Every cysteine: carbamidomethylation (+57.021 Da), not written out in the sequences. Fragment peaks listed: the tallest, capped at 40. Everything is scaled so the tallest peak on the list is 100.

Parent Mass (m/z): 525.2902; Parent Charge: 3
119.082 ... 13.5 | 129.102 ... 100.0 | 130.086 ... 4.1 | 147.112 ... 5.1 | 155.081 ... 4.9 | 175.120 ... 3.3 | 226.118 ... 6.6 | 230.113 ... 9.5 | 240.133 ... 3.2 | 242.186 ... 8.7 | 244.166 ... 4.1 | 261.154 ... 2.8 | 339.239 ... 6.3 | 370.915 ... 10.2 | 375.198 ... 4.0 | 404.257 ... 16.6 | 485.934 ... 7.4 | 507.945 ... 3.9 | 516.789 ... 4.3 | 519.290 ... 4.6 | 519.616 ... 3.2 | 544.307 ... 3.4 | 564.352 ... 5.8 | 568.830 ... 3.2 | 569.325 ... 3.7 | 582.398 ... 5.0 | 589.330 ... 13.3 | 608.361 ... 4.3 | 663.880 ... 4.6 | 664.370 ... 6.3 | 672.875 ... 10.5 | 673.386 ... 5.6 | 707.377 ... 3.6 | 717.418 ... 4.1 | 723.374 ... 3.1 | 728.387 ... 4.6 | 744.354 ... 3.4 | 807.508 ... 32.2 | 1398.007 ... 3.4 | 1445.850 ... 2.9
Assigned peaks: {"y(1) +K": 147.112, "y(2) +N": 261.154, "y(3) +N": 375.198, "y(5) +TL": 589.330, "y(6) +K": 717.418, "y(9)++ +EQI": 544.307, "y(10)++ +K": 608.361, "y(11)++ +E": 672.875, "b(2) +TQ": 230.113, "b(6)": 744.354, "y(1)-H2O": 129.102, "y(1)-NH3": 130.086, "y(11)-H2O++": 663.880, "y(11)-NH3++": 664.370, "y(12)-NH3++": 728.387, "prec-H2O+++": 519.290, "prec-NH3+++": 519.616}
Proposed sequence: TQEKEQIKTLNNK, probability 99%
Modifications: none; Share of listed intensity explained: 54%; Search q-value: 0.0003; Organism: Homo sapiens; Measured neutral mass: 1572.849 Da; Stretches of unproven order: T1-Q2, E5-Q6, T9-L10
Another precursor seems to contribute: LKPGAPLKPK (2+), giving b(2) 242.186, y(2) 244.166, b(3) 339.239, b(6) 564.352, y(5) 582.398, y(8) 807.508

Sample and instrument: Species listed for the study: Homo sapiens and Mus musculus. The enzyme used for digestion was trypsin. Run on Q Exactive.